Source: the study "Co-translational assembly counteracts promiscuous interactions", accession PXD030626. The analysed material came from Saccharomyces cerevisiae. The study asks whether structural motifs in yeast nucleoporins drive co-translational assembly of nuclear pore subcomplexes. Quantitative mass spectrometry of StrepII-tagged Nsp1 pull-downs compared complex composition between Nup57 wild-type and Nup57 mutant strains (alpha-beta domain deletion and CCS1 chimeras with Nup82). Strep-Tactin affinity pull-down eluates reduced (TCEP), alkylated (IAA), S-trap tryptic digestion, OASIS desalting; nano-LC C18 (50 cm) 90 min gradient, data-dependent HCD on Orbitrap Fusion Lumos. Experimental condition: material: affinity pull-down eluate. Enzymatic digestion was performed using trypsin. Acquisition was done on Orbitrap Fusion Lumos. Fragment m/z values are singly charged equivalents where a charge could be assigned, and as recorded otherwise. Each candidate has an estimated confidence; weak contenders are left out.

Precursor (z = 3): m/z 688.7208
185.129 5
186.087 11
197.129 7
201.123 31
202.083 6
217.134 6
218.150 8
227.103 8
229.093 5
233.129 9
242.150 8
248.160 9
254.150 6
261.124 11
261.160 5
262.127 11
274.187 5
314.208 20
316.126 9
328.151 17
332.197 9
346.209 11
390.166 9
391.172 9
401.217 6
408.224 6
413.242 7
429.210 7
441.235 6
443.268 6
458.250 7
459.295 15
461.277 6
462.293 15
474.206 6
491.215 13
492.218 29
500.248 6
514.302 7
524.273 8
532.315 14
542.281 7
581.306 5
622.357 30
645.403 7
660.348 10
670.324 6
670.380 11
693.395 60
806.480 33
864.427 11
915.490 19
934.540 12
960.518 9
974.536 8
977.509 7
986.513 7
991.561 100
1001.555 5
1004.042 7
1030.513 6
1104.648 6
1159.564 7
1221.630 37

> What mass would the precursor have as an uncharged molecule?
2063.141 Da [(m/z − 1.00728) × 3].

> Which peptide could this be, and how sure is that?
SLLFAISNNIGQIAYLQAK, 0.99

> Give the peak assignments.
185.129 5 internal-AI
186.087 11 internal-GQ
197.129 7 ?
201.123 31 b2
202.083 6 internal-SN
217.134 6 ?
218.150 8 y2
227.103 8 ?
229.093 5 internal-NN
233.129 9 ?
242.150 8 internal-QI
248.160 9 ?
254.150 6 ?
261.124 11 ?
261.160 5 internal-LF
262.127 11 ?
274.187 5 ?
314.208 20 b3
316.126 9 internal-SNN
328.151 17 ?
332.197 9 internal-LFA
346.209 11 y3
390.166 9 ?
391.172 9 ?
401.217 6 ?
408.224 6 ?
413.242 7 ?
429.210 7 internal-ISNN
441.235 6 ?
443.268 6 b4-H2O
458.250 7 ?
459.295 15 y4
461.277 6 b4
462.293 15 ?
474.206 6 ?
491.215 13 ?
492.218 29 ?
500.248 6 ?
514.302 7 b5-H2O
524.273 8 ?
532.315 14 b5
542.281 7 ?
581.306 5 ?
622.357 30 y5
645.403 7 b6
660.348 10 ?
670.324 6 ?
670.380 11 ?
693.395 60 y6
806.480 33 y7
864.427 11 ?
915.490 19 ?
934.540 12 y8
960.518 9 b9
974.536 8 y9-NH3
977.509 7 ?
986.513 7 ?
991.561 100 y9
1001.555 5 ?
1004.042 7 ?
1030.513 6 ?
1104.648 6 y10
1159.564 7 ?
1221.630 37 ?

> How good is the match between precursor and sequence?
theoretical_mz=688.7211; error=-0.5 ppm.

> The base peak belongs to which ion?
Peak at m/z 991.561, assigned y9: the last 9 residues (GQIAYLQAK), charge 1+.

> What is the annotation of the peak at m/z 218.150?
The ion y2 accounts for m/z 218.150: the last 2 residues (AK), charge 1+.

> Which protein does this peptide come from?
Pantothenate kinase CAB1 (CAB1, Q04430), residues 282 to 300.